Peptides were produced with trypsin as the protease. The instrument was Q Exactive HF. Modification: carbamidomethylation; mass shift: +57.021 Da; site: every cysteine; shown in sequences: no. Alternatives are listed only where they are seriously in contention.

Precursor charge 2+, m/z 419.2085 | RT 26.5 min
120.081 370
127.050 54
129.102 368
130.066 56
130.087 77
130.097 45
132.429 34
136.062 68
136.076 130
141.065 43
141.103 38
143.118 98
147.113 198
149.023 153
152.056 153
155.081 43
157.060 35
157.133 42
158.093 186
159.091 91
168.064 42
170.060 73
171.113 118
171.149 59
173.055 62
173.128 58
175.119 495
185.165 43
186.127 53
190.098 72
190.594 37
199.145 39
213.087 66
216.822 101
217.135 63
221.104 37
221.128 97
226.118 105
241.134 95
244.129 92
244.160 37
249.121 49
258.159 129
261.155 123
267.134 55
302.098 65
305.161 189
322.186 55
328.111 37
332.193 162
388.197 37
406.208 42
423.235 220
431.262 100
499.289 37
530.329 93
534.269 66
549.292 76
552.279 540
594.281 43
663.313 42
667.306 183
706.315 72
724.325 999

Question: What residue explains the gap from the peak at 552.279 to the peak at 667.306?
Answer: Subtraction gives 115.027, which matches the residue mass of aspartate (D) (115.027).

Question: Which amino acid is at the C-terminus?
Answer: Arginine, R.

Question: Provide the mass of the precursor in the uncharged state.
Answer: Evaluating 2 × (m/z − 1.00728) gives 836.402 Da.

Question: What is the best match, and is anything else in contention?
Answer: IGDETFR [very strong, 98%]

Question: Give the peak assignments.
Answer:
  724.325 y6
  552.279 y4
  175.119 y1
  120.081 immonium F
  423.235 y3
  305.161 y2-NH3
  158.093 y1-NH3
  667.306 y5
  171.113 b2
  143.118 a2
  221.128 int TF-CO
  706.315 y6-H2O
  534.269 y4-H2O
  302.098 int GDE
  173.055 int GD
  322.186 y2
  249.121 int TF
  406.208 y3-NH3

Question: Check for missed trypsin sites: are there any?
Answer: Count: 0.

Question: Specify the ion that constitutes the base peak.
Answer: mz=724.325; ion=y6; description=the last 6 residues (GDETFR), charge 1+

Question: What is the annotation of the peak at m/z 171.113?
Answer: m/z 171.113 is labelled b2, which refers to the first 2 residues (IG), charge 1+.